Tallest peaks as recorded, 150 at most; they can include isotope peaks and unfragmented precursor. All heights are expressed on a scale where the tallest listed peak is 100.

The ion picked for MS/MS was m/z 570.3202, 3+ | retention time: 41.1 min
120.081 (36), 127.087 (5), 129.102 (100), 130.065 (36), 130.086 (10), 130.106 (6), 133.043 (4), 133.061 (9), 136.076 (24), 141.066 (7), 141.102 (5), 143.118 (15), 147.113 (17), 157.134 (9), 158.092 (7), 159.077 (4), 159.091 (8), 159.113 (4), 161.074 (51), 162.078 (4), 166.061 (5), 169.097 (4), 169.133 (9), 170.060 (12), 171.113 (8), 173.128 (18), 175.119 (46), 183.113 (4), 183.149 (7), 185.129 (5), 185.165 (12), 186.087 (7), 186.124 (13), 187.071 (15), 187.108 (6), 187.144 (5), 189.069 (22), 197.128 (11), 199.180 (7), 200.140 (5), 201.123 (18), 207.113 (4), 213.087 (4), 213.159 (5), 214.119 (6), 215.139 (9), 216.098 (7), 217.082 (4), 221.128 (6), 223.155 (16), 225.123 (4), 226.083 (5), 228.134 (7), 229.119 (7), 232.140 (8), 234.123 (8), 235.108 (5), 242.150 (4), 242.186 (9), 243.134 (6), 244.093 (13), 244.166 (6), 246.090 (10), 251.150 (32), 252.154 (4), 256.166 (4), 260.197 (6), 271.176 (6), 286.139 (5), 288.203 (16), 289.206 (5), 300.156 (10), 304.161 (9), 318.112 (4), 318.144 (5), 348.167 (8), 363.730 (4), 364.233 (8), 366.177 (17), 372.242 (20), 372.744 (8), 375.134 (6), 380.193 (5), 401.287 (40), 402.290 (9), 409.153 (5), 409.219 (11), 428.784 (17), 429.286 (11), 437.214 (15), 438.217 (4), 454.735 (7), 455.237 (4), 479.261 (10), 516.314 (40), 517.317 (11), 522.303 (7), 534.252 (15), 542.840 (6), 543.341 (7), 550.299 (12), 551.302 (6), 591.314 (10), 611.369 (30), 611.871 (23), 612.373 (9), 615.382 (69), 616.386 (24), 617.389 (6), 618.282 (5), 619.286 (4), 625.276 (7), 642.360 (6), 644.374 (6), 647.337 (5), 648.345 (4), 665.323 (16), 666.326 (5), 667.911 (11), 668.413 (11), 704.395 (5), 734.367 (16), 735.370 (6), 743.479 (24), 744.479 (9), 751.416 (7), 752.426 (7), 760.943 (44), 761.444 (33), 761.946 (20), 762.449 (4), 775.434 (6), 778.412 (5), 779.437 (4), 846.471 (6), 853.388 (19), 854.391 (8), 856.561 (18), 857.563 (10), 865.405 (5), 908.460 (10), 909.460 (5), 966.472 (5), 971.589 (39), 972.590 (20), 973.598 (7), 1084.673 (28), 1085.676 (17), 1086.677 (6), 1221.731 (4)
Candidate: GMGELHLDIKVDILR
Confidence: confident
Molecular formula: C75H129N21O22S; Calculated monoisotopic mass: 1707.9342 Da; Precursor error: +2.7 ppm; Cleavages seen: 13 of 14; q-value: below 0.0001; Taxon: Aliivibrio salmonicida; Neutral mass: 1707.939 Da
Annotated peaks: 158.092 y1-NH3; 159.077 int GE-CO; 161.074 a2; 162.078 a2 isotope; 175.119 y1; 187.071 int GE; 189.069 b2; 201.123 int LD-CO; 215.139 int EL-CO; 223.155 int LH-CO; 225.123 int EL-H2O; 229.119 int LD; 242.186 int IK; 243.134 int EL; 246.090 b3; 251.150 int LH; 252.154 int LH isotope; 271.176 y2-NH3; 288.203 y2; 289.206 y2 isotope; 300.156 int GEL; 318.112 int MGE; 363.730 y6-NH3 2+; 364.233 int LHL; 366.177 int HLD; 372.242 y6 2+; 372.744 y6 2+ isotope; 375.134 b4; 380.193 int ELH; 401.287 y3; 402.290 y3 isotope; 428.784 y7 2+; 429.286 y7 2+ isotope; 437.214 int GELH; 438.217 int GELH isotope; 479.261 int LHLD; 516.314 y4; 517.317 y4 isotope; 542.840 y9 2+; 543.341 y9 2+ isotope; 611.369 y10 2+; 611.871 y10 2+ isotope; 612.373 y10 2+ 2nd isotope; 615.382 y5; 616.386 y5 isotope; 617.389 y5 2nd isotope; 625.276 b6; 667.911 y11 2+; 668.413 y11 2+ isotope; 743.479 y6; 744.479 y6 isotope; 752.426 y13-NH3 2+; 760.943 y13 2+; 761.444 y13 2+ isotope; 761.946 y13 2+ 2nd isotope; 762.449 y13 2+ 3rd isotope; 853.388 b8; 854.391 b8 isotope; 856.561 y7; 857.563 y7 isotope; 966.472 b9; 971.589 y8; 972.590 y8 isotope; 973.598 y8 2nd isotope; 1084.673 y9; 1085.676 y9 isotope; 1086.677 y9 2nd isotope; 1221.731 y10

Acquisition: Taxon: Aliivibrio salmonicida LFI1238. Recorded for this sample: strain: LFI1238; medium: minimal medium with 1% beta-chitin as sole carbon source; time: mid-exponential phase. Protease: trypsin. Instrument used: Q Exactive. Fragmentation used: HCD.